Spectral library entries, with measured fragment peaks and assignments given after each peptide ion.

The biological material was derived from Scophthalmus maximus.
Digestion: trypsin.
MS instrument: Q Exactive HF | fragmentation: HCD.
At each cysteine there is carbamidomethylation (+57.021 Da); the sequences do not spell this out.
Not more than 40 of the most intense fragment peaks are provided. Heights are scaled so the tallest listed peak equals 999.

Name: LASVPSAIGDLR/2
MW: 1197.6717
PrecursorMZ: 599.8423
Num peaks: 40
110.071 42
120.081 153
129.102 63
136.076 119
157.060 36
157.097 56
157.133 84 a2
159.092 70
159.112 71
165.055 39
175.119 58 y1
182.081 102
185.128 140 b2
202.082 165
205.100 55
240.134 35
253.118 34
254.150 249 b3-H2O
272.160 183 b3
288.203 150 y2
325.224 90
343.233 57
353.219 91 b4-H2O
414.732 175 y8^2
481.787 225
623.319 38
655.392 36
702.379 95
731.405 66 y7
773.419 73
820.311 79
828.457 999 y8
865.517 53
884.307 99
933.394 51
946.362 47
962.565 45
997.389 47
1014.555 114 y10
1017.396 34
Conf.: secure

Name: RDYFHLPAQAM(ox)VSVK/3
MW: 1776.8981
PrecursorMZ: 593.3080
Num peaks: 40
110.071 629 immonium H
120.081 124 immonium F
129.102 203 y1-H2O
130.086 89 y1-NH3
136.076 92 immonium Y
141.103 97 internal-PA-CO
147.113 212 y1
169.098 141 internal-PA
175.119 120
200.139 60
225.965 81
297.156 64 internal-PAQ
346.169 226
360.167 999 b5^2
402.712 72
416.711 180 b6^2
441.755 134 y9-CH4SO^2
462.766 137
473.755 483 y9^2
574.797 74
575.298 109
582.266 467 b4
583.804 322
584.296 135
650.353 95 y6
673.818 101 b11^2
691.330 61 a5
714.411 64 y7-CH4SO
715.351 62
719.324 586 b5
747.374 85
775.387 120
778.419 96 y7
779.410 70
787.465 75
804.416 237 a6
832.410 469 b6
849.449 157 y8
882.503 360 y9-CH4SO
946.504 532 y9
Conf.: secure

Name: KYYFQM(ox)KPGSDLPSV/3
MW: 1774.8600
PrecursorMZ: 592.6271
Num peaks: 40
110.071 142
115.087 165
118.086 547 y1
120.081 204 immonium F
129.102 999
136.076 191 immonium Y
147.113 165
157.097 148 internal-PS-CO
185.092 340 internal-PS
201.124 292
205.119 249 y2
284.163 134 y3-H2O
292.167 121 b2
302.171 627 y3
357.140 221 internal-PGSD
360.165 162
455.228 162 b3
470.223 185 internal-PGSDL
582.268 97
598.322 170
602.290 135 b4
647.350 231
649.325 118
681.312 633 b11^2
691.857 103
705.852 142
706.350 158
719.323 130
723.857 367
729.844 104
730.354 137 b5
737.855 518 b12^2
745.355 133
766.350 113
813.393 105 b6-CH4SO
820.896 102 b14-H2O^2
821.405 123 b14-H2O^2 iso1
829.899 113 b14^2
877.394 142 b6
946.507 131
Conf.: secure

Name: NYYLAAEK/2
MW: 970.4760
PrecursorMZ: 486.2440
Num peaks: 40
110.071 377
120.081 98
129.102 358 y1-H2O
130.086 119 y1-NH3
132.076 105
136.076 908 immonium Y
146.060 119
147.113 251 y1
169.133 137
175.119 156
209.140 311
221.128 169
226.083 90
233.092 193
237.135 205
243.109 183
250.119 999 a2
258.146 103 y2-H2O
276.154 126 y2
278.114 180 b2
337.117 120
347.193 247 y3
365.110 83
418.231 491 y4
441.174 113 b3
469.219 243
531.314 583 y5
546.300 167
617.337 417
635.370 102
694.377 920 y6
710.354 92
730.421 417
733.438 146
734.440 548
774.434 120
833.509 189
857.447 114 y7
867.427 163
868.445 129
Conf.: secure